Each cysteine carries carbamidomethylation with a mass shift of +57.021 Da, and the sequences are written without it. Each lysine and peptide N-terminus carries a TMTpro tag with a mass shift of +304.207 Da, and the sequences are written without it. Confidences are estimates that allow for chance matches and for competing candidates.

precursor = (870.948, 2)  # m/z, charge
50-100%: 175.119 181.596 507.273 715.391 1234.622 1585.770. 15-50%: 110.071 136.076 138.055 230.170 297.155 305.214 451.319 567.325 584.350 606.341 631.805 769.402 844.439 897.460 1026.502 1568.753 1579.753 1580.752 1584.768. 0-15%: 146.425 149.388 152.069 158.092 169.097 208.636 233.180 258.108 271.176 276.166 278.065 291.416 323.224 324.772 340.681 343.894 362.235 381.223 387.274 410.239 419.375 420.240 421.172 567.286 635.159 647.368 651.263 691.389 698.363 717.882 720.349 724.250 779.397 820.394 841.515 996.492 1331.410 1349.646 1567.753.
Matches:
1) SDVYQEMPAQLR | very high
Modified residues: only the fixed ones; Chemical formula: C69[13C]7H122N18[15N]2O24S; Calculated mass: 1739.8837 Da; Explained intensity: 45%; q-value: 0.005; Source protein: 2-oxoisovalerate dehydrogenase subunit alpha, mitochondrial (Bckdha, P50136); Taxon: Mus musculus; Cleavage: one end was not made by the enzyme; Stretches of unproven order: P8-L11
Annotated peaks: 136.076 is immonium Y | 158.092 is y1-NH3 | 175.119 is y1 | 271.176 is y2-NH3 | 297.155 is int. PAQ | 305.214 is intact tag | 410.239 is int. PAQL | 421.172 is int. YQE | 507.273 is b2 | 567.325 is y5-NH3 | 584.350 is y5 | 606.341 is b3 | 698.363 is y6-NH3 | 715.391 is y6 | 769.402 is b4 | 844.439 is y7 | 897.460 is b5 | 1026.502 is b6 | 1234.622 is y10 | 1349.646 is y11

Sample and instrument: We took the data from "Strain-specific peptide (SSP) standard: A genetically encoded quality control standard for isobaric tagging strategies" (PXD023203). The material is from Mus musculus. The protein sample was treated with trypsin for digestion. The instrument was Orbitrap Eclipse, and the fragmentation method was HCD.